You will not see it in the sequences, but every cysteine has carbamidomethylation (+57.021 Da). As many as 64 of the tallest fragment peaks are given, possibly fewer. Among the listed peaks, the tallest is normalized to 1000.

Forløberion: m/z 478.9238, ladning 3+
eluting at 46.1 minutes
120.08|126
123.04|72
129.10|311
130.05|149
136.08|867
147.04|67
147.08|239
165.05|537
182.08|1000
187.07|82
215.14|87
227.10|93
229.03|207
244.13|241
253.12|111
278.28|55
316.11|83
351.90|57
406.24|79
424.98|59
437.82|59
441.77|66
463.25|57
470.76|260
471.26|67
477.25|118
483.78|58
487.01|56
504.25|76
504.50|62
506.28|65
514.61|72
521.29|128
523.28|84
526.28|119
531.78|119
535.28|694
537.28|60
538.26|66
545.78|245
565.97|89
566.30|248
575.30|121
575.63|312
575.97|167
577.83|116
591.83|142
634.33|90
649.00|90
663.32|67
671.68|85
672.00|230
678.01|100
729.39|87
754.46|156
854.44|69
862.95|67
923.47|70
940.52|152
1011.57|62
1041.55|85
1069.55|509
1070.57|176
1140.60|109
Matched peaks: 182.08 y1 +Y; 253.12 y2 +A; 754.46 b6; 406.24 b7^2 +G; 940.52 b8 +E; 470.76 b8^2; 1069.55 b9 +E; 535.28 b9^2; 591.83 b10^2 +I; 526.28 b9-H2O^2; 316.11 internal EGE; 136.08 immonium Y
Best candidate: KRQVLEGEEIAY (secure, 99%)
Monoisotopic mass: 1433.7514 Da
Precursor mass error: -1.3 ppm
Bonds covered: 6 of 11

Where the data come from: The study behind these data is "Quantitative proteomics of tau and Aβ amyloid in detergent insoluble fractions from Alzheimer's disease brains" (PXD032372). Sampled organism(s): Homo sapiens. Enzyme used for proteolysis: Lys-N. The instrument was Orbitrap Eclipse, and the fragmentation method was HCD.